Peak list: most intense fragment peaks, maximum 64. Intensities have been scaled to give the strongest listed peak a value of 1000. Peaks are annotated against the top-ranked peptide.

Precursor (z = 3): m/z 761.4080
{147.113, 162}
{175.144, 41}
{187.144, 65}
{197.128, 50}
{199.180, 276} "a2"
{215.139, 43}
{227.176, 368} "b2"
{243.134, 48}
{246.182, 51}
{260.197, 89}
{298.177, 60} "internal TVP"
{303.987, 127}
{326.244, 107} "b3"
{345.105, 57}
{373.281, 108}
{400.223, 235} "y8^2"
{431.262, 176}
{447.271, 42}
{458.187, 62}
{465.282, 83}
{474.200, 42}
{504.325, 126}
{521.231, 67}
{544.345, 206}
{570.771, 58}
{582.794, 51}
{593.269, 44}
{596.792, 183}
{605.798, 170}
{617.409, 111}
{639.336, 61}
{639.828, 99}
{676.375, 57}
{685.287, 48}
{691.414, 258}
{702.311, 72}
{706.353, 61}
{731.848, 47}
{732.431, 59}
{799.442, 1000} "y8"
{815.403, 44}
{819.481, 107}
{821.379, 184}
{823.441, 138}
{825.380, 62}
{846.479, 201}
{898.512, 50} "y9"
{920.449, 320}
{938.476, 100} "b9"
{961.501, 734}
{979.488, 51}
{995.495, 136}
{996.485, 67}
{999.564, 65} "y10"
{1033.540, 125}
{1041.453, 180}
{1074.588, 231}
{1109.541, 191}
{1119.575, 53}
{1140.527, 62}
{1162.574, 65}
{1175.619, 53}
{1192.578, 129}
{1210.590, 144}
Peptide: IIVPPESDSMTLTVPGANLTAR
Confidence: high
Monoisotopic mass: 2281.1988 Da
Precursor error: +1.5 ppm
Share of listed intensity explained: 26%
Bond coverage: 6 of 21
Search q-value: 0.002
Order taken from the database: P4-S9, M10-L12, P15-R22

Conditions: The sample was sourced from Danio rerio. The sample: material: photoreceptor outer segments (retina); genotype: bbs1 knockout; time: adult, 5 months; extract: sucrose gradient enriched outer segments. Enzyme: trypsin. Acquisition details: instrument Q Exactive HF, fragmentation HCD.